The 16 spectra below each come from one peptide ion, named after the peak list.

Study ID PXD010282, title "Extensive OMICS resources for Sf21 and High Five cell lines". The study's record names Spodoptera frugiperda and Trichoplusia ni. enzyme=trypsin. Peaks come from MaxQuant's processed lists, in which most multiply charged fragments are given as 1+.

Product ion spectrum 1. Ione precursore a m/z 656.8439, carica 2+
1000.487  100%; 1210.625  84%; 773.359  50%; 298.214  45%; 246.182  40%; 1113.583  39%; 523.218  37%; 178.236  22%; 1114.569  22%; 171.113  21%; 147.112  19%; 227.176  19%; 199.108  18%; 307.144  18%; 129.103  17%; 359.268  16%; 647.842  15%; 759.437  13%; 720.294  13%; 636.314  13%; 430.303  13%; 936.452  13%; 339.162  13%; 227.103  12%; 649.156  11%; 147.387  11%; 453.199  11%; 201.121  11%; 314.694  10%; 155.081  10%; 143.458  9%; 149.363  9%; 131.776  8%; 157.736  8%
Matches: {"TPLGGIHLSEC[+57.0215]K at M+1": "high, 99%"}
Fragment ions:
129.103,y1-H2O
147.112,y1
171.113,a2
199.108,b2
307.144,y2
523.218,y4
773.359,y6
1000.487,y9
1113.583,y10
1210.625,y11

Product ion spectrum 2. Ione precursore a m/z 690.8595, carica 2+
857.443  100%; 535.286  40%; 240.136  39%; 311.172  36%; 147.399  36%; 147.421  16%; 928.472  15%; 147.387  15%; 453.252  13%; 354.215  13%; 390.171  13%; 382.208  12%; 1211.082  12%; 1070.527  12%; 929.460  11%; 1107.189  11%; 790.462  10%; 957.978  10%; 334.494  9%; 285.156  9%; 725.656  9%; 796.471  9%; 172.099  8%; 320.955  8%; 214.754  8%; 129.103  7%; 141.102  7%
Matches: {"AAPAAAAPAAAAAEEK": "fairly high, 90%"}
Fragment ions:
129.103,y1-H2O
240.136,b3
285.156,internal AAAA
311.172,b4
354.215,a5
382.208,b5
453.252,b6
857.443,y9
928.472,y10
1070.527,y12

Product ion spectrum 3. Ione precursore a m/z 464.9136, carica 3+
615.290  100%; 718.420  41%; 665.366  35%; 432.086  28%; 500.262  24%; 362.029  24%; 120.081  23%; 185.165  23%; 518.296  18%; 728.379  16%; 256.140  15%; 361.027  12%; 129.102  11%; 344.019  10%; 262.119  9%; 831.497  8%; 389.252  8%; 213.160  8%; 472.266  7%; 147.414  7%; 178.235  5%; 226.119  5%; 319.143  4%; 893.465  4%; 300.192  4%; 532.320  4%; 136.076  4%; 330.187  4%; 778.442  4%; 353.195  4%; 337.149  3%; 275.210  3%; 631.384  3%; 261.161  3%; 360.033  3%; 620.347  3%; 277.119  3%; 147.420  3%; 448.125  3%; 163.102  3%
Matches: {"[+27.9949]-RAPFDLFENKK": "fairly high, 85%"}
Fragment ions:
120.081,imm(F)
129.102,y1-H2O
256.140,b2
261.161,internal LF
275.210,y2
277.119,internal FE
353.195,b3
389.252,y3
472.266,a4
500.262,b4
518.296,y4
615.290,b5
665.366,y5
728.379,b6
778.442,y6
893.465,y7

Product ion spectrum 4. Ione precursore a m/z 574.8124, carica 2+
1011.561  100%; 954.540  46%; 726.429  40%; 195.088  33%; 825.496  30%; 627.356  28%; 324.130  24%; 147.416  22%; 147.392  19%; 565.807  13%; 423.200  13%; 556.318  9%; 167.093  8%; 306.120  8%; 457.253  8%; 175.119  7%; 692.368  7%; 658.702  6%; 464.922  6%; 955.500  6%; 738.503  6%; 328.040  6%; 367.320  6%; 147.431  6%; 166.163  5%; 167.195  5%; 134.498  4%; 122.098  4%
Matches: {"HGEVVAVGPGAR": "high, 99%"}
Fragment ions:
167.093,a2
175.119,y1
195.088,b2
306.120,b3-H2O
324.130,b3
423.200,b4
457.253,y5
556.318,y6
565.807,p-H2O 2+
627.356,y7
692.368,b7
726.429,y8
825.496,y9
954.540,y10
1011.561,y11

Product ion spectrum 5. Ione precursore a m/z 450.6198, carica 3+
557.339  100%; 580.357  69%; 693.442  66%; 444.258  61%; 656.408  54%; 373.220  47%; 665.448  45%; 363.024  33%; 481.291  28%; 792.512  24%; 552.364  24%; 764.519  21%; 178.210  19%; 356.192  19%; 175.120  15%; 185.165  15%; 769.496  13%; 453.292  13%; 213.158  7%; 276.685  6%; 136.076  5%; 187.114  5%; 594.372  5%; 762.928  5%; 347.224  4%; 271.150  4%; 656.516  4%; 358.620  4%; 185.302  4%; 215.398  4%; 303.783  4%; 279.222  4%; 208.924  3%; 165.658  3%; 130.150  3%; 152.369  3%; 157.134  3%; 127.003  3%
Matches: {"GRGPIVLVLAPTR at M+1": "high, 99%"}
Fragment ions:
175.120,y1
185.165,internal IV-CO
187.114,y3 2+
213.158,internal IV
271.150,b3
347.224,b7 2+
356.192,y3-NH3
373.220,y3
444.258,y4
453.292,a5
481.291,b5
552.364,a6
557.339,y5
580.357,b6
656.408,y6
665.448,a7
693.442,b7
764.519,a8
769.496,y7
792.512,b8

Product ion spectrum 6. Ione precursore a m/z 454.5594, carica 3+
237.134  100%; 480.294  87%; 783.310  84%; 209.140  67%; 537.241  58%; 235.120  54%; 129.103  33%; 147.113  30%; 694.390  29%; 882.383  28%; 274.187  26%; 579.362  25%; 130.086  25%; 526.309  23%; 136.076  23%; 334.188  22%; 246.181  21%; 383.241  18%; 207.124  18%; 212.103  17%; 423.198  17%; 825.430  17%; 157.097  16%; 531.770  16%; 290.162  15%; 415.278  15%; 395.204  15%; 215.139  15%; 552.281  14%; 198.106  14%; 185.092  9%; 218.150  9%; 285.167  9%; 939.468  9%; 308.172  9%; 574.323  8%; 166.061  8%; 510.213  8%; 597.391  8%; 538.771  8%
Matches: {"PSTHNMDVPHVK": "high, 99%"}
Fragment ions:
129.103,y1-H2O
130.086,y1-NH3
147.113,y1
157.097,a2
185.092,b2
207.124,internal PH-CO
209.140,internal HV-CO
212.103,b4 2+
235.120,internal PH
237.134,internal HV
246.181,y2
334.188,internal VPH
383.241,y3
395.204,a4
423.198,b4
480.294,y4
537.241,b5
538.771,y9 2+
579.362,y5
694.390,y6
783.310,b7
825.430,y7
882.383,b8
939.468,y8

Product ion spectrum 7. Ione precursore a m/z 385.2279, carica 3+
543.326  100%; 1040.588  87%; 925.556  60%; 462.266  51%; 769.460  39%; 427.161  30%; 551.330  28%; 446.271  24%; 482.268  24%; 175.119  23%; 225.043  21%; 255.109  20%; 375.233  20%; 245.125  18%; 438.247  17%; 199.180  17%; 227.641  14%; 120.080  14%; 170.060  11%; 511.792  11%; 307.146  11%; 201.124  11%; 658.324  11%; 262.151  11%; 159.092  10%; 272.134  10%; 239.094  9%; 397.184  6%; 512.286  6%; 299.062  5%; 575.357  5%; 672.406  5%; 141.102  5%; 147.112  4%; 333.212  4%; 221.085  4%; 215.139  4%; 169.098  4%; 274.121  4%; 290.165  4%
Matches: {"IN[+0.9840]RPPLSLSR": "fairly high, 95%"}
Fragment ions:
175.119,y1
201.124,a2
245.125,y2-NH3
262.151,y2
272.134,internal N[+0.9840]R
290.165,b5 2+
375.233,y3
438.247,b8-NH3 2+
462.266,y4
482.268,b4
511.792,y9-H2O 2+
512.286,y9-NH3 2+
575.357,y5
672.406,y6
769.460,y7
925.556,y8
1040.588,y9

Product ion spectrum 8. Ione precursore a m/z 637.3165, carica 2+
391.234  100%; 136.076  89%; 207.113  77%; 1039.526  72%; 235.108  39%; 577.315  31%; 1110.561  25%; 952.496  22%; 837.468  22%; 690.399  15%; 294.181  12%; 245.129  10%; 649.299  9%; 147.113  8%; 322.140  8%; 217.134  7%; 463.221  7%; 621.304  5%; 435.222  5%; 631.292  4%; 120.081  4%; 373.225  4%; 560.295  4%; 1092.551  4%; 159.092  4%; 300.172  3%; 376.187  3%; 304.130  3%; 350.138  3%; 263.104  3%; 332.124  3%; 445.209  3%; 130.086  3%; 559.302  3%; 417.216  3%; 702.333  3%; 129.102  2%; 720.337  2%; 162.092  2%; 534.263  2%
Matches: {"YASN[+0.9840]FLWPFK": "high, 99%"}
Fragment ions:
120.081,imm(F)
129.102,y1-H2O
130.086,y1-NH3
136.076,imm(Y)
147.113,y1
159.092,imm(W)
207.113,a2
217.134,internal PF-CO
235.108,b2
245.129,internal PF
263.104,internal N[+0.9840]F
294.181,y2
300.172,internal LW
304.130,b3-H2O
322.140,b3
332.124,internal SN[+0.9840]F-H2O
350.138,internal SN[+0.9840]F
373.225,y3-H2O
376.187,internal N[+0.9840]FL
391.234,y3
463.221,internal SN[+0.9840]FL
559.302,y4-H2O
577.315,y4
690.399,y5
837.468,y6
952.496,y7
1039.526,y8
1092.551,y9-H2O
1110.561,y9

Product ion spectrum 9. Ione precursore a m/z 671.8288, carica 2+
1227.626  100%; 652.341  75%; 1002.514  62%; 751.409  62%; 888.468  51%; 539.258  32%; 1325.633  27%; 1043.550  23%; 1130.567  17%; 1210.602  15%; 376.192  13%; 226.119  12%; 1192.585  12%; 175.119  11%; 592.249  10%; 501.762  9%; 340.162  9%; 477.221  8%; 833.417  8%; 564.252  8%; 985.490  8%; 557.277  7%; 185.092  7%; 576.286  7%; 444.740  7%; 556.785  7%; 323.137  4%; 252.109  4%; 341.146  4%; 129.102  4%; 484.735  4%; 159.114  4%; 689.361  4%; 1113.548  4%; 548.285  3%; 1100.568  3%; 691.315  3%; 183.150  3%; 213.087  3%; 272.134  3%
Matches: {"DPQNHVLYSNR": "high, 99%"}
Fragment ions:
175.119,y1
185.092,a2
213.087,b2
226.119,internal PQ
252.109,internal NH
272.134,y2-NH3
323.137,b3-H2O
340.162,internal PQN
341.146,b3
376.192,y3
444.740,y7 2+
477.221,internal PQNH
501.762,y8 2+
539.258,y4
556.785,y9-H2O 2+
557.277,y9-NH3 2+
564.252,a5
576.286,internal PQNHV
592.249,b5
652.341,y5
691.315,b6
751.409,y6
888.468,y7
985.490,y8-NH3
1002.514,y8
1113.548,y9-NH3
1130.567,y9
1210.602,y10-NH3
1227.626,y10

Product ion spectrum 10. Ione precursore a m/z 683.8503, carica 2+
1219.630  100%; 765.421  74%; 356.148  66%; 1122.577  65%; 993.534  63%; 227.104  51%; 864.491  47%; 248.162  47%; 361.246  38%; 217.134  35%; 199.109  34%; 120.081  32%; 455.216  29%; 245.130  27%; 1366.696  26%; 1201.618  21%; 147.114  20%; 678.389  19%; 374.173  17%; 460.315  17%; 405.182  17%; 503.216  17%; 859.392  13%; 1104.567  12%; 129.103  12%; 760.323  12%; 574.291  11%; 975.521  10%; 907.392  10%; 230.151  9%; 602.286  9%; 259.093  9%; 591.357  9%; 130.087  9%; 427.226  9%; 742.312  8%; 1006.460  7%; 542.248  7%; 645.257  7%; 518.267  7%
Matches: {"FPEEVSSMVLTK": "high, 99%"}
Fragment ions:
120.081,imm(F)
129.103,y1-H2O
130.087,y1-NH3
147.114,y1
199.109,internal PE-CO
217.134,a2
227.104,internal PE
230.151,y2-H2O
245.130,b2
248.162,y2
259.093,internal EE
356.148,internal PEE
361.246,y3
374.173,b3
405.182,internal VSSM
455.216,internal PEEV
460.315,y4
503.216,b4
542.248,internal PEEVS
574.291,a5
591.357,y5
602.286,b5
678.389,y6
765.421,y7
864.491,y8
907.392,b8
975.521,y9-H2O
993.534,y9
1006.460,b9
1104.567,y10-H2O
1122.577,y10
1201.618,y11-H2O
1219.630,y11
1366.696,p

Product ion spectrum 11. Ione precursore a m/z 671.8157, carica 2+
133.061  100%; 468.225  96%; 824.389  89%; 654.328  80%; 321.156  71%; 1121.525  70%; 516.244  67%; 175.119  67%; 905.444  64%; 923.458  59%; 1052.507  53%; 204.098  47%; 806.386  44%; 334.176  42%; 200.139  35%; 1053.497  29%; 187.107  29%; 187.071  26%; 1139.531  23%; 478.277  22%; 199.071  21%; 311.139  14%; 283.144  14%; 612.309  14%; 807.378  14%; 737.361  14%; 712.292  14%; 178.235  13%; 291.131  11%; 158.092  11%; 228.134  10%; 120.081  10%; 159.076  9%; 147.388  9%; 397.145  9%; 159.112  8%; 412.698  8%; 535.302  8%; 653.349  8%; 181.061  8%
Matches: {"NIIHGSDSVESAN": "high, 99%"}
Fragment ions:
133.061,y1
159.076,internal SA
159.112,internal SV-CO
187.071,y2-NH3
187.107,internal SV
200.139,a2
204.098,y2
228.134,b2
291.131,y3
397.145,internal HGSD
412.698,b8 2+
478.277,b4
535.302,b5
737.361,b7
806.386,b8-H2O
824.389,b8
905.444,b9-H2O
923.458,b9
1052.507,b10
1121.525,b11-H2O
1139.531,b11

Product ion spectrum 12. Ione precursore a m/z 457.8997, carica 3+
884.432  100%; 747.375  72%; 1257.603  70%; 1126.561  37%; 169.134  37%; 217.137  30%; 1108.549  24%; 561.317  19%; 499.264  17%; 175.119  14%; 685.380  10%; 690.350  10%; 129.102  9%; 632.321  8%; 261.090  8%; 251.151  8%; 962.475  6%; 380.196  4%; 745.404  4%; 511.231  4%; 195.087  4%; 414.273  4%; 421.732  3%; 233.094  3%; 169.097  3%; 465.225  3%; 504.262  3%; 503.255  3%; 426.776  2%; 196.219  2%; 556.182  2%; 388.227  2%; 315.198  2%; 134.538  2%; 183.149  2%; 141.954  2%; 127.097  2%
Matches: {"LMELHGEGGSGKR at M+1": "high, 99%"}
Fragment ions:
175.119,y1
195.087,internal HG
217.137,a2
233.094,internal ME-CO
251.151,internal LH
261.090,internal ME
380.196,internal ELH
499.264,y10 2+
511.231,internal MELH
561.317,y6
690.350,y7
747.375,y8
884.432,y9
1108.549,y11-H2O
1126.561,y11
1257.603,y12

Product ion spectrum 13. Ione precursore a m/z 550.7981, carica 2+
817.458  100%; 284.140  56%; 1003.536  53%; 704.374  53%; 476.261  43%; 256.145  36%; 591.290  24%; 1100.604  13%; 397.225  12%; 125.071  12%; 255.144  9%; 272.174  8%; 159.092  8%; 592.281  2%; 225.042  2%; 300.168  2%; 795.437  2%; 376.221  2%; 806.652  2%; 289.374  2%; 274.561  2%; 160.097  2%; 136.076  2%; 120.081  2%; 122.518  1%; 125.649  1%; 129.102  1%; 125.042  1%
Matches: {"PWLLDGFPR": "high, 99%"}
Fragment ions:
120.081,imm(F)
159.092,imm(W)
160.097,imm(W) isotope
255.144,y2-NH3
256.145,a2
272.174,y2
284.140,b2
397.225,b3
476.261,y4
591.290,y5
704.374,y6
817.458,y7
1003.536,y8

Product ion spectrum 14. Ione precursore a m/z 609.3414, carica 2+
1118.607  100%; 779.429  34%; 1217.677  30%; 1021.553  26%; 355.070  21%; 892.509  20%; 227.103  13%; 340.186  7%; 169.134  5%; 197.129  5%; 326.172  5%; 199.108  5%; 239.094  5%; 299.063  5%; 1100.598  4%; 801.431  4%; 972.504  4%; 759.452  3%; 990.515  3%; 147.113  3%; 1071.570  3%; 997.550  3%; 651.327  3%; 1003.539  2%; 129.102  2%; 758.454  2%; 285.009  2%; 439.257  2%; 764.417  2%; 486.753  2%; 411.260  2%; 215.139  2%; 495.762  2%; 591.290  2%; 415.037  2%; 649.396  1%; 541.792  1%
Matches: {"VPELPLVVSDK plus a sodium ion in place of a proton (+21.982 Da), site not determined": "fairly high, 90%"}
Fragment ions:
129.102,y1-H2O
147.113,y1
169.134,a2
197.129,b2
199.108,internal PE-CO
227.103,internal PE
326.172,b3
340.186,internal PEL
411.260,a4
439.257,b4
649.396,b6
779.429,y7
892.509,y8
1003.539,y9-H2O
1021.553,y9
1071.570,b10
1100.598,y10-H2O
1118.607,y10
1217.677,p

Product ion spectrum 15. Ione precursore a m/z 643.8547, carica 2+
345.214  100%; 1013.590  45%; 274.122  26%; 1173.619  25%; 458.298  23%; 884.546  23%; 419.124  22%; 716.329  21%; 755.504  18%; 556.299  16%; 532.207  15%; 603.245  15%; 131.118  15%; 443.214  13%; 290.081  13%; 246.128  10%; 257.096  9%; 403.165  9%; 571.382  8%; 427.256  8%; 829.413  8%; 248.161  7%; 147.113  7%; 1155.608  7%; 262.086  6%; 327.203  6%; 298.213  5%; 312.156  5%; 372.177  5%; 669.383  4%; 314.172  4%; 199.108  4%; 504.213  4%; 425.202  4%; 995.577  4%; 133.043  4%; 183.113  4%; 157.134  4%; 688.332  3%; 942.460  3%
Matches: {"IC[+57.0215]EEIAIIPTK": "high, 99%"}
Fragment ions:
133.043,imm(C(cam))
147.113,y1
199.108,internal PT
246.128,a2
248.161,y2
262.086,internal C[+57.0215]E-CO
274.122,b2
290.081,internal C[+57.0215]E
298.213,internal IAI
314.172,internal EIA
327.203,y3-H2O
345.214,y3
372.177,internal EEI
403.165,b3
419.124,internal C[+57.0215]EE
427.256,internal EIAI
443.214,internal EEIA
458.298,y4
504.213,a4
532.207,b4
571.382,y5
688.332,a6
716.329,b6
755.504,y7
829.413,b7
884.546,y8
995.577,y9-H2O
1013.590,y9
1155.608,y10-H2O
1173.619,y10

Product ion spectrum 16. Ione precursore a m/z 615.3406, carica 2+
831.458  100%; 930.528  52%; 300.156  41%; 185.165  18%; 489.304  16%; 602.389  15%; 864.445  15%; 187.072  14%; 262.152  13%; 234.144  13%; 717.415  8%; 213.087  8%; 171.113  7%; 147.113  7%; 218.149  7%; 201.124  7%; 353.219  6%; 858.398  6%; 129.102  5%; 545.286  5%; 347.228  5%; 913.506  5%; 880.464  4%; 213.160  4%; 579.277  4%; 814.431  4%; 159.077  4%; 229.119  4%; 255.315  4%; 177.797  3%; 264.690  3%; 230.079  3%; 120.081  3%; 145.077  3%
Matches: {"ADLVNN[+0.9840]LGTIAK": "high, 98%"}
Fragment ions:
129.102,y1-H2O
147.113,y1
159.077,a2
171.113,internal LG
185.165,internal LV-CO
187.072,b2
201.124,y2-NH3
213.160,internal LV
218.149,y2
229.119,internal DL
230.079,internal NN[+0.9840]
300.156,b3
489.304,y5
602.389,y6
717.415,y7
814.431,y8-NH3
831.458,y8
913.506,y9-NH3
930.528,y9